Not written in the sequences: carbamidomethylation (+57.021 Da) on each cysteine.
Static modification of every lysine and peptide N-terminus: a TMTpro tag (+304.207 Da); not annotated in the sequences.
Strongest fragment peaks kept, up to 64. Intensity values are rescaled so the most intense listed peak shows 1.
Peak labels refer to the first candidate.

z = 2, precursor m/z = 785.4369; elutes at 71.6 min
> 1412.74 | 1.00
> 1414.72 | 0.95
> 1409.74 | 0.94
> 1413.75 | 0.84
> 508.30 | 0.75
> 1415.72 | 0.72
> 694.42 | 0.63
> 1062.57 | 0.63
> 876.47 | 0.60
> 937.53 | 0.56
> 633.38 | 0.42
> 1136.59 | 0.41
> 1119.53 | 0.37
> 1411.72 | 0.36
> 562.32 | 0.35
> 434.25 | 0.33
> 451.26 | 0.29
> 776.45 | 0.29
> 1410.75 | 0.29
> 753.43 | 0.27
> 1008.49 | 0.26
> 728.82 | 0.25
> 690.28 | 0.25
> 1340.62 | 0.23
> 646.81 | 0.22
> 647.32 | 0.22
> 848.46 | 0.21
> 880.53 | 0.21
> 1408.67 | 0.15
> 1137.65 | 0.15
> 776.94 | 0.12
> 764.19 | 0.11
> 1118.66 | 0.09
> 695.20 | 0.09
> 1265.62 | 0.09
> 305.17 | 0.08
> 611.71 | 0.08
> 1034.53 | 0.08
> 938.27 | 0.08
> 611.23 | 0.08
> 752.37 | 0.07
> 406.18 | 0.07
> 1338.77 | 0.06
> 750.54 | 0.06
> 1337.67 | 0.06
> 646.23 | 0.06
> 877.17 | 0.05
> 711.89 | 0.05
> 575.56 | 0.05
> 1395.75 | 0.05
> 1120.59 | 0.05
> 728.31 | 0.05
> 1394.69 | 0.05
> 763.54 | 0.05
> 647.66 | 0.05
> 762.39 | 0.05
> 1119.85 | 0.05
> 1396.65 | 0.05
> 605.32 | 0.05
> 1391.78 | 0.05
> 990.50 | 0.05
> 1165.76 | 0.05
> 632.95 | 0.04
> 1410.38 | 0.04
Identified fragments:
451.26: y1 +K
508.30: y2 +G
694.42: y3 +W
880.53: y4 +W
937.53: y5 +G
1008.49: y6 +A
1136.59: y7 +Q
434.25: b1 +E
562.32: b2 +Q
633.38: b3 +A
690.28: b4 +G
876.47: b5 +W
1062.57: b6 +W
1119.53: b7 +G
990.50: y6-H2O
406.18: a1
605.32: a3
848.46: a5
1034.53: a6
776.45: prec-H2O^2
1137.65: y7 M+1
Peptide candidates:
#1 EQAGWWGK - secure
Monoisotopic mass: 1568.8597 Da; Precursor error: -0.3 ppm; Matched intensity: 45%; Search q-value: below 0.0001; Source protein: Phenylalanine--tRNA ligase beta subunit (pheT, A0ABY3WN90); Location: 644-651; Observed mass: 1568.859 Da

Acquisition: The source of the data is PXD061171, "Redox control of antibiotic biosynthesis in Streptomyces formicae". Sample organism: Streptomyces formicae. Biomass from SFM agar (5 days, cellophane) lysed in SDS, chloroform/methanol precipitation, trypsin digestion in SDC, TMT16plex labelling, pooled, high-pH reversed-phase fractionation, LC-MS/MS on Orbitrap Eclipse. Recorded for this sample: material: whole-cell biomass; medium: SFM agar; time: 5 days growth. Digestion of the proteins employed trypsin. Instrument: Orbitrap Eclipse (fragmentation by CID). Fragment masses are of low resolution, good to about 0.5 m/z.